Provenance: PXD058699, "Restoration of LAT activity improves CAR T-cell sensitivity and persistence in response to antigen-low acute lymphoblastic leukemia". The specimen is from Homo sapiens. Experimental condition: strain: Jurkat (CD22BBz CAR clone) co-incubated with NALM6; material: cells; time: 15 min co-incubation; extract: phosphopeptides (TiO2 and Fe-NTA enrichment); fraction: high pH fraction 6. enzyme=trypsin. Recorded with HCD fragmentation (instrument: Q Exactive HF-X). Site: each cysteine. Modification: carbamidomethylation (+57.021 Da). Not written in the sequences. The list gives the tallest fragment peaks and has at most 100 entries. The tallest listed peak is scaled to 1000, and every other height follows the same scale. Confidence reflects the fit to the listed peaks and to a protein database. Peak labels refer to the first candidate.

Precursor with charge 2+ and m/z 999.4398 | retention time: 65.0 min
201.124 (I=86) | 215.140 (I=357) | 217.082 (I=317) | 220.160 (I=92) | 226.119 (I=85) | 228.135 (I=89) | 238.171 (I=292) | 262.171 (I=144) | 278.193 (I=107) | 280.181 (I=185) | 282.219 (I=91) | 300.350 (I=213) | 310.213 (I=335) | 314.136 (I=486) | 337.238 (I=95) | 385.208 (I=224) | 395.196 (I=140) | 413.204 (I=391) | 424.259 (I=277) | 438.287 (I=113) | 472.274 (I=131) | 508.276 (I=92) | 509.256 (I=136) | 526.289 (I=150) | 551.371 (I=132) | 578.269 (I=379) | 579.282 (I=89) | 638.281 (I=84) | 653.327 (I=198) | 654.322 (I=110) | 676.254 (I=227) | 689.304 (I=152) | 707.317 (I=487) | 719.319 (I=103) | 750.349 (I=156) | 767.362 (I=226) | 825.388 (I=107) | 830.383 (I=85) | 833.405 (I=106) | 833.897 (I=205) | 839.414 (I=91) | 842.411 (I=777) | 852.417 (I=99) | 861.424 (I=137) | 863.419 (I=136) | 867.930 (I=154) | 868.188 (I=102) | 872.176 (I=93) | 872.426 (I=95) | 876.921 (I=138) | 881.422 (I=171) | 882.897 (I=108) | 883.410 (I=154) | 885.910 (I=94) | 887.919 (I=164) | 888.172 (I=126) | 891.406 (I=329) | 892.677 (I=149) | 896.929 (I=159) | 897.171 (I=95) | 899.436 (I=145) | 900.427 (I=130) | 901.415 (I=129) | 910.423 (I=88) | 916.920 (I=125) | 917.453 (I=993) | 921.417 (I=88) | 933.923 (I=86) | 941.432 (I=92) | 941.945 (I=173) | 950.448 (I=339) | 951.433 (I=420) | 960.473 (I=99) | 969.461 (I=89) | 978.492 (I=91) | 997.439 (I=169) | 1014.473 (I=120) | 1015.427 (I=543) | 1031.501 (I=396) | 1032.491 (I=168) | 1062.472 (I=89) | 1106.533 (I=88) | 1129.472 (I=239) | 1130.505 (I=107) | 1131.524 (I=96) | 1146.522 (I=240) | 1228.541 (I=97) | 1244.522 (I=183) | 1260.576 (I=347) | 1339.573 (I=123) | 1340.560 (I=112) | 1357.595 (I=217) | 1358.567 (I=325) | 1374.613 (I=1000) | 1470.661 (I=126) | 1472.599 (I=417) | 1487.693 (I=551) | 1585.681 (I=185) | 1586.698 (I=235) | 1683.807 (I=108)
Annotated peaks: 217.082 [b2]; 228.135 [internal IN]; 262.171 [y2-H2O]; 280.181 [y2]; 310.213 [internal PVI]; 314.136 [b3]; 385.208 [a4]; 395.196 [b4-H2O]; 413.204 [b4]; 424.259 [internal PVIN]; 508.276 [b5-H2O]; 509.256 [y4]; 526.289 [b5]; 578.269 [y5-H3PO4]; 653.327 [internal PVINND]; 676.254 [y5]; 707.317 [y6-H3PO4]; 842.411 [y15-H3PO4(2+)]; 882.897 [y15-NH3(2+)]; 891.406 [y15(2+)]; 917.453 [y8-H3PO4]; 950.448 [prec-H3PO4(2+)]; 997.439 [y8-H2O]; 1015.427 [y8]; 1031.501 [y9-H3PO4]; 1062.472 [b10-H2O]; 1129.472 [y9]; 1146.522 [y10-H3PO4]; 1244.522 [y10]; 1260.576 [y11-H3PO4]; 1340.560 [y11-H2O]; 1358.567 [y11]; 1374.613 [y12-H3PO4]; 1472.599 [y12]; 1487.693 [y13-H3PO4]; 1585.681 [y13]; 1586.698 [y13 isotope]; 1683.807 [y15-H3PO4]
Putative IDs: {"SEPVINNDNPLES[+79.9663]NDEK[+4.0251]": "99%"}
PTMs: phosphorylation on S13 and a SILAC label on K17; Elemental formula: C78H121[2H]4N22O37P; Error: +4.3 ppm; Intensity explained: 59%; Backbone bonds with an ion: 11 of 16; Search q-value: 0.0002; Protein match: Nuclear autoantigen Sp-100 (SP100, P23497); Precursor neutral mass: 1996.865 Da; Order not shown by the fragments: S1-E2, P10-E12, N14-D15, E16-K17